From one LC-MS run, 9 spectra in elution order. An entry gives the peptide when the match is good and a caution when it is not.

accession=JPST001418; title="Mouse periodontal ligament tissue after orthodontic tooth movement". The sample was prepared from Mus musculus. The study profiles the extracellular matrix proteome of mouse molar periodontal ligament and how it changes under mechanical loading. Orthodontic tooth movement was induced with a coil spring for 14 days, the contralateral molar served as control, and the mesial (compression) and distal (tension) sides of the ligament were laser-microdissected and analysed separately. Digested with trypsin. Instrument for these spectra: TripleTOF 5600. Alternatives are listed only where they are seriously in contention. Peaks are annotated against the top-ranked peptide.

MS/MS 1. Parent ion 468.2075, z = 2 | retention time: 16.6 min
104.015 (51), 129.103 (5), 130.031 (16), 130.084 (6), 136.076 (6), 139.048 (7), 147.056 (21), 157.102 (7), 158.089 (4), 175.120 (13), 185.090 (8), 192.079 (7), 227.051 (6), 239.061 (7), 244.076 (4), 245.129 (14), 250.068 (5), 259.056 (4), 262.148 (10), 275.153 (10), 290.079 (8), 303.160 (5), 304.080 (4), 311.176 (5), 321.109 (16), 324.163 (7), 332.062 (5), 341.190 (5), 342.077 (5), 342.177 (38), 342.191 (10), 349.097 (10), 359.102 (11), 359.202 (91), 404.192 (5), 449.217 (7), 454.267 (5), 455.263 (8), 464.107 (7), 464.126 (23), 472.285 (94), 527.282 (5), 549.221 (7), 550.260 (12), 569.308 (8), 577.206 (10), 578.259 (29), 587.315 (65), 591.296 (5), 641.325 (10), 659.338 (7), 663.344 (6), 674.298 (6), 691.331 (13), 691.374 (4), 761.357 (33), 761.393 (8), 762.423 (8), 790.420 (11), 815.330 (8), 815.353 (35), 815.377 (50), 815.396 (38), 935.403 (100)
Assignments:
175.120  y1 +R
262.148  y2 +S
359.202  y3 +P
472.285  y4 +I
587.315  y5 +D
761.357  y6 +C[+71.0371]
349.097  b2 +C[+71.0371]C[+71.0371]
464.126  b3 +D
577.206  b4 +I
158.089  y1-NH3
245.129  y2-NH3
341.190  y3-H2O
342.177  y3-NH3
454.267  y4-H2O
455.263  y4-NH3
569.308  y5-H2O
147.056  a1
321.109  a2
935.403  precursor
185.090  internal PS
290.079  internal C[+71.0371]D
Assignment: C[+71.0371]C[+71.0371]DIPSR
Certainty: fairly high
Alternative assignments: none found
From protein: Collagen alpha-1(XII) chain (Col12a1, Q60847)
Protein's organism: Mus musculus
Precursor neutral mass: 934.400 Da

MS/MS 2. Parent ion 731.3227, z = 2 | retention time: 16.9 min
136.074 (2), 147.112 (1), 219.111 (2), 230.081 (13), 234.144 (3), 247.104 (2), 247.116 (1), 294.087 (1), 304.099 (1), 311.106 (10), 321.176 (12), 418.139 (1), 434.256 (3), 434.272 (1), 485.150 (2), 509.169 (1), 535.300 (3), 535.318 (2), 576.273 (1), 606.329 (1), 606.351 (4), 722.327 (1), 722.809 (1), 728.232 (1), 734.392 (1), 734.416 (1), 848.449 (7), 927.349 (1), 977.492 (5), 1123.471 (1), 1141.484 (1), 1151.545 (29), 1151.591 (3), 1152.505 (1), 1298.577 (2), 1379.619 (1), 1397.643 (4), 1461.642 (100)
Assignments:
147.112  y1 +K
234.144  y2 +S
321.176  y3 +S
434.256  y4 +I
535.300  y5 +T
606.351  y6 +A
734.416  y7 +Q
848.449  y8 +N
977.492  y9 +E
1151.545  y10 +C[+71.0371]
576.273  y10++
1298.577  y11 +M[+15.9949]
311.106  b2 +YM[+15.9949]
485.150  b3 +C[+71.0371]
728.232  b5 +EN
927.349  b7 +QA
1141.484  b9 +TI
1123.471  b9-H2O
722.327  precursor-H2O++
722.809  precursor-NH3++
1461.642  precursor
304.099  internal C[+71.0371]E
418.139  internal C[+71.0371]EN
136.074  imm Y
Assignment: YM[+15.9949]C[+71.0371]ENQATISSK
Certainty: fairly high
Alternative assignments: none found
From protein: Albumin (Alb, P07724)
Protein's organism: Mus musculus
Precursor neutral mass: 1460.631 Da

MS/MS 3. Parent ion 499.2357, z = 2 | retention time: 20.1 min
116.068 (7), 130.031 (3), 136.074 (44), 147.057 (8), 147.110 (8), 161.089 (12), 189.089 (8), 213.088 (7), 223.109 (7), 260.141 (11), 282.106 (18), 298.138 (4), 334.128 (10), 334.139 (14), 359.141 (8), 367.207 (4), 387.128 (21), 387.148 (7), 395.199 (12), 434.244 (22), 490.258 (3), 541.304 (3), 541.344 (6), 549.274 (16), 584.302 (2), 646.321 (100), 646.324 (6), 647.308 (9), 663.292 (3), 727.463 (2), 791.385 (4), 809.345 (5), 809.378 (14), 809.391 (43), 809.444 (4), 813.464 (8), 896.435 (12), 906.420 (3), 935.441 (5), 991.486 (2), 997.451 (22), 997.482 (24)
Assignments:
434.244  y3 +C[+71.0371]IK
549.274  y4 +D
646.324  y5 +P
809.391  y6 +Y
896.435  y7 +S
189.089  b2 +TS
791.385  y6-H2O
334.139  b3-H2O
161.089  a2
136.074  imm Y
Assignment: TSYPDC[+71.0371]IK
Certainty: fairly high
Alternative assignments: none found
Precursor neutral mass: 996.457 Da

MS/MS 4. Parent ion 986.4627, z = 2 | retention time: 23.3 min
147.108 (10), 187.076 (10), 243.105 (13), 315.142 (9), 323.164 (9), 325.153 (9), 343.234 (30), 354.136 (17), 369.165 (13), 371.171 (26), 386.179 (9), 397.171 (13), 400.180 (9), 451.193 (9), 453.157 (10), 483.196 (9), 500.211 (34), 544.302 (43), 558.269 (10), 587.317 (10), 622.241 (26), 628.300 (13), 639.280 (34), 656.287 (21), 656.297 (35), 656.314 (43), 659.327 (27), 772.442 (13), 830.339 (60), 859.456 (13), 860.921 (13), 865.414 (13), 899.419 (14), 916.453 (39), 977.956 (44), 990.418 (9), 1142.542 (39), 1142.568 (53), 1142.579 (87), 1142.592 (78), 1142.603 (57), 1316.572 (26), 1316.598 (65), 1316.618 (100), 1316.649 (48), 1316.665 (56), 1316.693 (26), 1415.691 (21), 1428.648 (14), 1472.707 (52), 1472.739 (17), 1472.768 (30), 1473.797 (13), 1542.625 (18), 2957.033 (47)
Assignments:
343.234  y3 +PVK
544.302  y5 +NS
659.327  y6 +D
859.456  y8 +SI
1142.568  y11 +PEG
1316.618  y12 +C[+71.0371]
1415.691  y13 +V
1472.707  y14 +G
865.414  y16++ +QE
243.105  b2 +NQ
371.171  b3 +Q
500.211  b4 +E
656.297  b6 +GV
830.339  b7 +C[+71.0371]
1542.625  b14
354.136  b3-NH3
639.280  b6-NH3
628.300  a6
977.956  precursor-NH3++
Assignment: NQQEGVC[+71.0371]PEGSIDNSPVK
Certainty: fairly high
Alternative assignments: none found
From protein: Serotransferrin (Tf, Q921I1)
Protein's organism: Mus musculus
Precursor neutral mass: 1970.911 Da

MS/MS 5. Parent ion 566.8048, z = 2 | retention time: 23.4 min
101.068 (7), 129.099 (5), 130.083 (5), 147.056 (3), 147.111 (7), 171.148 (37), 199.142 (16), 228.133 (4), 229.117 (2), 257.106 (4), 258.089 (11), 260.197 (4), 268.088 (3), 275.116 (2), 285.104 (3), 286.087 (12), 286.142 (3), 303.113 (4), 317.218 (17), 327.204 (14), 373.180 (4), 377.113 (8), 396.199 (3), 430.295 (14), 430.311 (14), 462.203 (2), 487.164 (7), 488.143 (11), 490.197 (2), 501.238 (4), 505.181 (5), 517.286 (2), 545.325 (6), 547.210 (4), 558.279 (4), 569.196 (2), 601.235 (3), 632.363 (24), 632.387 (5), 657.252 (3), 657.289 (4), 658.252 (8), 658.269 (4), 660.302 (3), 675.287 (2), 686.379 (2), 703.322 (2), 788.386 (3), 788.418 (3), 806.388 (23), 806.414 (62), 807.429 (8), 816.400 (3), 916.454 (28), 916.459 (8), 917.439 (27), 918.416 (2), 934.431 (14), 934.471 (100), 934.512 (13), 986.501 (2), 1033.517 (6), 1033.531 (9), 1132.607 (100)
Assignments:
147.111  y1 +K
260.197  y2 +L
317.218  y3 +G
430.295  y4 +L
545.325  y5 +D
632.363  y6 +S
806.414  y7 +C[+71.0371]
934.471  y8 +Q
1033.531  y9 +V
199.142  b2 +VV
327.204  b3 +Q
703.322  b6 +C[+71.0371]SD
816.400  b7 +L
986.501  b9 +GL
788.386  y7-H2O
916.454  y8-H2O
917.439  y8-NH3
171.148  a2
1132.607  precursor
228.133  internal VQ
229.117  internal DL
275.116  internal QC[+71.0371]-CO
286.142  internal DLG
303.113  internal QC[+71.0371]
377.113  internal C[+71.0371]SD
490.197  internal C[+71.0371]SDL
Assignment: VVQC[+71.0371]SDLGLK
Certainty: fairly high
Alternative assignments: none found
From protein: Biglycan (Bgn, P28653)
Protein's organism: Mus musculus
Precursor neutral mass: 1131.595 Da

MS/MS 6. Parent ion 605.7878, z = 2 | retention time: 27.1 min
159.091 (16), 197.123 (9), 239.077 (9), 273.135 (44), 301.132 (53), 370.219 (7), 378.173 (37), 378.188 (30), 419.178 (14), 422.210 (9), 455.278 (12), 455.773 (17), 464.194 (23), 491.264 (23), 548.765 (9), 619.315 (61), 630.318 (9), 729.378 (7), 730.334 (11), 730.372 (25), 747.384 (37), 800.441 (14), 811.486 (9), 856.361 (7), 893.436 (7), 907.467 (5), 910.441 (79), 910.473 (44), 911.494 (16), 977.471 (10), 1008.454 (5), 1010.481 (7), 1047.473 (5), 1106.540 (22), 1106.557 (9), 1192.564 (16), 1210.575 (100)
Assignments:
378.173  y3 +C[+71.0371]GK
491.264  y4 +I
619.315  y6 +GA
747.384  y7 +Q
910.441  y8 +Y
548.765  y9++ +W
301.132  b2 +NW
464.194  b3 +Y
893.436  y8-NH3
273.135  a2
159.091  imm W
Assignment: NWYQGAIC[+71.0371]GK
Certainty: fairly high
Alternative assignments: none found
From protein: Periostin (Postn, Q62009)
Protein's organism: Mus musculus
Precursor neutral mass: 1209.561 Da

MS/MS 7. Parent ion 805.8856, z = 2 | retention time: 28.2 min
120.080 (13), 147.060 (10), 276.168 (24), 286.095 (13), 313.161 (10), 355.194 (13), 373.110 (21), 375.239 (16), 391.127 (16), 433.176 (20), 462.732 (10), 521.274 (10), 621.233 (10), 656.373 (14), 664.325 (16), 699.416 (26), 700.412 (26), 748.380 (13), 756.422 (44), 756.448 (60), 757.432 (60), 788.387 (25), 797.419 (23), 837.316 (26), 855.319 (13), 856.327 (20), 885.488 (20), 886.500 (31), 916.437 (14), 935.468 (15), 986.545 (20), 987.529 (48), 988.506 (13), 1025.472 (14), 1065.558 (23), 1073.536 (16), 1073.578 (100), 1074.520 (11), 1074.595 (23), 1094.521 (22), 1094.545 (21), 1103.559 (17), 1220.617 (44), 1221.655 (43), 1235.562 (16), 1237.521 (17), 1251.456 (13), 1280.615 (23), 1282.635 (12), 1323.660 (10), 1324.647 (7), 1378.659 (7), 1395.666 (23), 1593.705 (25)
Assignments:
276.168  y2 +TR
375.239  y3 +V
699.416  y6 +PNL
756.448  y7 +G
885.488  y8 +E
986.545  y9 +T
1073.578  y10 +S
1220.617  y11 +F
748.380  y13++ +TC[+71.0371]
391.127  b3 +DTC[+71.0371]
855.319  b7
837.316  b7-H2O
120.080  imm F
Assignment: DTC[+71.0371]FSTEGPNLVTR
Certainty: fairly high
Alternative assignments: none found
From protein: Albumin (Alb, P07724)
Protein's organism: Mus musculus
Precursor neutral mass: 1609.757 Da

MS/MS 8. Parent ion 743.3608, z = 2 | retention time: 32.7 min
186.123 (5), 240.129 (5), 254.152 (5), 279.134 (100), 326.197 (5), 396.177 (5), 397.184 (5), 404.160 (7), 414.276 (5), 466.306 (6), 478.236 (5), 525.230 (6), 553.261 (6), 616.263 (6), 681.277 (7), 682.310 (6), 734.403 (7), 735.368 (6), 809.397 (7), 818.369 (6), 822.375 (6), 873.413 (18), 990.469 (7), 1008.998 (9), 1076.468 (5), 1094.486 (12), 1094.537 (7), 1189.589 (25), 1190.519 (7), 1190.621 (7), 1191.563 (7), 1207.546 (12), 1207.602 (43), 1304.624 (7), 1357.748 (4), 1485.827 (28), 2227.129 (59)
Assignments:
279.134  y2 +PY
1207.602  b10
1304.624  b11 +P
478.236  b8-H2O++
1189.589  b10-H2O
Assignment: SVC[+71.0371]HIFSKFSPY
Certainty: low
Alternative assignments: none found
Precursor neutral mass: 1484.707 Da

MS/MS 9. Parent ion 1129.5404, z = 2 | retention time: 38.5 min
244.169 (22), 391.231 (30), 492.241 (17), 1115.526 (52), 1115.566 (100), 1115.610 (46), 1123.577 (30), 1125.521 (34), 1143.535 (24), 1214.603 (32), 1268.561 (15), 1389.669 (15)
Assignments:
244.169  y2 +PK
391.231  y3 +F
1115.566  y10
1214.603  y11 +V
492.241  b5
1143.535  b11
1125.521  b11-H2O
1115.526  a11
Assignment: AVSSFFSGSC[+71.0371]VPC[+71.0371]ADPVAFPK
Certainty: fairly high
Alternative assignments: none found
Precursor neutral mass: 2257.066 Da